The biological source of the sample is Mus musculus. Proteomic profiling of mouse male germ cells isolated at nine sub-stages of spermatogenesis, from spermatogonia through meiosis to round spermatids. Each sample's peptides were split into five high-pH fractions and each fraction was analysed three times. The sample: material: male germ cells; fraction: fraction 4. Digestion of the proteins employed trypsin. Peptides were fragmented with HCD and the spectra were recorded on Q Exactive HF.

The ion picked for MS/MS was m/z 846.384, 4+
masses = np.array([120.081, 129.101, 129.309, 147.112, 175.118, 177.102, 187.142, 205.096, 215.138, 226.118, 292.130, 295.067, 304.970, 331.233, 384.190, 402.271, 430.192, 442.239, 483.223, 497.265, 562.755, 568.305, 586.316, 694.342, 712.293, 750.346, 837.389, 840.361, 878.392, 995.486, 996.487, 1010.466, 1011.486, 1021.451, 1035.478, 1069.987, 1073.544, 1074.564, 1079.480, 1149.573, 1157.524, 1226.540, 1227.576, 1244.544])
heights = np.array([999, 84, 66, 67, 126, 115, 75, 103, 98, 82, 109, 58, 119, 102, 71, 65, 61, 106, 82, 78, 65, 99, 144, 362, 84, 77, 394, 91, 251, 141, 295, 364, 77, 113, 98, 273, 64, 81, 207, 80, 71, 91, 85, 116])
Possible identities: {"FGSPHADQLGFSPSAQPHGHTFNQSSSSQWR": "almost certain"}
PTMs: none; Cleavages seen: 15 of 30; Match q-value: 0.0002; From protein: RNA-binding protein 7 (Rbm7, Q9CQT2); Residues: 160-190; Measured neutral mass: 3381.507 Da
Annotated peaks: {"y(1)": 175.118, "y(6)": 750.346, "y(7)": 837.389, "y(8)^2": 483.223, "y(9)": 1079.480, "y(10)": 1226.540, "y(15)^2": 878.392, "y(18)^2": 1021.451, "y(19)^2": 1069.987, "b(2)": 205.096, "b(3)": 292.130, "b(7)": 712.293, "b(8)": 840.361, "b(10)": 1010.466, "b(11)": 1157.524, "b(12)": 1244.544, "a(2)": 177.102, "int. QP": 226.118, "imm. F": 120.081}